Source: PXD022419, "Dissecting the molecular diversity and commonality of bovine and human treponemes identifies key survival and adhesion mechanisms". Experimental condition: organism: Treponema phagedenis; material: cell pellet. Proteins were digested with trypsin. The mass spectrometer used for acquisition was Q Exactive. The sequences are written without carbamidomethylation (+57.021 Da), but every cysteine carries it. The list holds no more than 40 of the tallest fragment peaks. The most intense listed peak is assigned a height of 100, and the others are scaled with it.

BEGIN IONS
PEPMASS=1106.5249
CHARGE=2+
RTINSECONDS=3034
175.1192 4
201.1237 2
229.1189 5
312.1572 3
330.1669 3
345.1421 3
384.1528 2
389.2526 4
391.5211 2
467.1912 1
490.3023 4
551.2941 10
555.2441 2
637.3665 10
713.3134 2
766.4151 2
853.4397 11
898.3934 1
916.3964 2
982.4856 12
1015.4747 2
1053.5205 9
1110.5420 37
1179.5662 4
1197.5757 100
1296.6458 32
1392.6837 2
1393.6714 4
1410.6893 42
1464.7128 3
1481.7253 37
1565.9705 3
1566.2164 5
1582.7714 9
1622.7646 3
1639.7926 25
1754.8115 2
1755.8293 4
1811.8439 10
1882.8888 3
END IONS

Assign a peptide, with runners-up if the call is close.
VETAGDGTANVSGAESEFTTIR (confident)

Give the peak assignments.
m/z 175.1192: y1
m/z 201.1237: a2
m/z 229.1189: b2
m/z 312.1572: b3-H2O
m/z 330.1669: b3
m/z 345.1421: internal TAGD
m/z 389.2526: y3
m/z 490.3023: y4
m/z 555.2441: b6-H2O
m/z 637.3665: y5
m/z 713.3134: b8-H2O
m/z 766.4151: y6
m/z 853.4397: y7
m/z 898.3934: b10-H2O
m/z 916.3964: b10
m/z 982.4856: y8
m/z 1015.4747: b11
m/z 1053.5205: y9
m/z 1110.5420: y10
m/z 1179.5662: y11-H2O
m/z 1197.5757: y11
m/z 1296.6458: y12
m/z 1392.6837: y13-H2O
m/z 1393.6714: y13-NH3
m/z 1410.6893: y13
m/z 1464.7128: y14-NH3
m/z 1481.7253: y14
m/z 1582.7714: y15
m/z 1622.7646: y16-NH3
m/z 1639.7926: y16
m/z 1754.8115: y17
m/z 1811.8439: y18
m/z 1882.8888: y19

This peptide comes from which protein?
Uncharacterized protein (FUT82_16415, A0A0B7GZK3, Treponema phagedenis), residues 305 to 326.

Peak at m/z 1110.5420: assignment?
The m/z 1110.5420 peak is y10, meaning the last 10 residues (GAESEFTTIR), charge 1+.

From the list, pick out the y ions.
y1, y3, y4, y5, y6, y7, y8, y9, y10, y11, y12, y13, y14, y15, y16, y17, y18 and y19.

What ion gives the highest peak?
m/z 1197.5757 represents y11, namely the last 11 residues (SGAESEFTTIR), charge 1+.